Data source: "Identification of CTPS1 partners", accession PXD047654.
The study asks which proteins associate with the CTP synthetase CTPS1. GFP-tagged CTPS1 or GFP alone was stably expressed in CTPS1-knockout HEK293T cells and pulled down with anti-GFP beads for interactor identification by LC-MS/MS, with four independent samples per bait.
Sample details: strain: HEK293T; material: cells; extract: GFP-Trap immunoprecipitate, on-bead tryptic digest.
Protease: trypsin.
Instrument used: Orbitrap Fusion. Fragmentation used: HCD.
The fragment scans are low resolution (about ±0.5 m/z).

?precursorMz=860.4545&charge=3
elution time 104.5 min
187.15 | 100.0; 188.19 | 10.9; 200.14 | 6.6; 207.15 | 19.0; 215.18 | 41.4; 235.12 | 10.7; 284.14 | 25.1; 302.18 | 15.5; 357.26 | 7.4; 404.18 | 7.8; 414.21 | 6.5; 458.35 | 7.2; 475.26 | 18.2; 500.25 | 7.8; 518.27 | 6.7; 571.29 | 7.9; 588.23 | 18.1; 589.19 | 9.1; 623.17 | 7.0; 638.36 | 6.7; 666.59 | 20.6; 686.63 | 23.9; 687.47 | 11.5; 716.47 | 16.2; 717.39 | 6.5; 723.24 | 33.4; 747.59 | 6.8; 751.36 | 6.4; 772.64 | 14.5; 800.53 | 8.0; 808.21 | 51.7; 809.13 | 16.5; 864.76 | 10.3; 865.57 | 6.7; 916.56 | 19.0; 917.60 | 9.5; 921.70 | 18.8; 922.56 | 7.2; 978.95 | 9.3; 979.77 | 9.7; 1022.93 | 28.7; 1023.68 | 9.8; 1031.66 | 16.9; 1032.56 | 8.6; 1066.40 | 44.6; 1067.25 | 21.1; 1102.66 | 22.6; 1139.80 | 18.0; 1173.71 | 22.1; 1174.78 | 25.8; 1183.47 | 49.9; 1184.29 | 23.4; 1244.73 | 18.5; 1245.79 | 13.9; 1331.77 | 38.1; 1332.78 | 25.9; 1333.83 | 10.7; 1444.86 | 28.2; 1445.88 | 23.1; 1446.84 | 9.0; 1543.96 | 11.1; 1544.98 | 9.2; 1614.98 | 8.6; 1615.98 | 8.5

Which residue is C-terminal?
R (arginine).

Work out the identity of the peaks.
y3+ = 475.26, y4+ = 588.23, y5+ = 716.47, y7+ = 916.56, y8+ = 1031.66, y9+ = 1102.66, y10+ = 1173.71, y11+ = 1244.73, y12+ = 1331.77, y12++ = 666.59, y13+ = 1444.86, y13++ = 723.24, y14+ = 1543.96, y14++ = 772.64, y15+ = 1614.98, y15++ = 808.21, y16++ = 864.76, y17++ = 921.70, y18++ = 978.95, y19++ = 1022.93, y20++ = 1066.40, y21++ = 1139.80, y22++ = 1183.47, b2+ = 215.18, b3+ = 302.18, y3-NH3+ = 458.35, b3-H2O+ = 284.14, b5-H2O+ = 518.27, a2+ = 187.15, y4+ isotope = 589.19, y5+ isotope = 717.39, y7+ isotope = 917.60, y8+ isotope = 1032.56, y11+ isotope = 1245.79, y12+ isotope = 1332.78, y13+ isotope = 1445.88, y14+ isotope = 1544.98, y15+ isotope = 1615.98

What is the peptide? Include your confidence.
TLSFSSDNIAVLSAAADSIKIWNR [secure, 99%]

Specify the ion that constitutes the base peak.
mz=187.15; ion=a2+; description=the first 2 residues (TL), charge 1+, minus CO

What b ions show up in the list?
b2 and b3.

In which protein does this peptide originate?
WD repeat-containing protein 3 (WDR3, Q9UNX4), residues 420 to 443.